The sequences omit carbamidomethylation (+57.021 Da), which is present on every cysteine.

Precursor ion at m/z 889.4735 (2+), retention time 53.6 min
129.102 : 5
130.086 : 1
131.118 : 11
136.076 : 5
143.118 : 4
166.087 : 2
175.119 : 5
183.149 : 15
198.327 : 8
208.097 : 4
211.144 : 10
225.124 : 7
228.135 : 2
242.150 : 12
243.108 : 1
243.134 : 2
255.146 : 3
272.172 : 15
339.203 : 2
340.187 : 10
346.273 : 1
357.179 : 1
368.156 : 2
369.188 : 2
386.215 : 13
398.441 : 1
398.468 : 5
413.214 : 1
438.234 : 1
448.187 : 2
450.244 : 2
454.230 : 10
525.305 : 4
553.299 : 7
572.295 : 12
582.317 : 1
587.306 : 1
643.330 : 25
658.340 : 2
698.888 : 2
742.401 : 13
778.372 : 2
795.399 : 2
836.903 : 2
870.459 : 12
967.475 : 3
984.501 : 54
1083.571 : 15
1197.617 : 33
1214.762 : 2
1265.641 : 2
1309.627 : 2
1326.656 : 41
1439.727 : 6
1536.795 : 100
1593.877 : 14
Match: IQPLENVNQVAWNPR
Probability correct: 0.99
PTMs: none | Elemental formula: C79H124N24O23 | Calculated monoisotopic mass: 1776.9271 Da | Precursor error: +3.0 ppm | Species: Schistosoma mansoni | Precursor neutral mass: 1776.932 Da
Ion assignments:
- 175.119: y1
- 183.149: internal PL-CO
- 211.144: internal PL
- 225.124: b2-NH3
- 228.135: internal QV
- 242.150: b2
- 243.108: internal NQ
- 243.134: internal LE
- 255.146: y2-NH3
- 272.172: y2
- 339.203: b3
- 340.187: internal PLE
- 357.179: internal LEN
- 369.188: y3-NH3
- 386.215: y3
- 413.214: internal NQVA
- 454.230: internal PLEN
- 553.299: internal PLENV
- 572.295: y4
- 643.330: y5
- 742.401: y6
- 870.459: y7
- 967.475: y8-NH3
- 984.501: y8
- 1083.571: y9
- 1197.617: y10
- 1309.627: y11-NH3
- 1326.656: y11
- 1536.795: y13

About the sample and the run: Sample organism: Schistosoma mansoni. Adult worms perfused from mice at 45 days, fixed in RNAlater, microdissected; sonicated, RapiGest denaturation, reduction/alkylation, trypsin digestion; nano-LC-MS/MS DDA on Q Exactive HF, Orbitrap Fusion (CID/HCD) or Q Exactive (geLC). Conditions of this sample: material: esophageal fragment; time: adult, 45 days after mouse infection. Enzyme used for proteolysis: trypsin.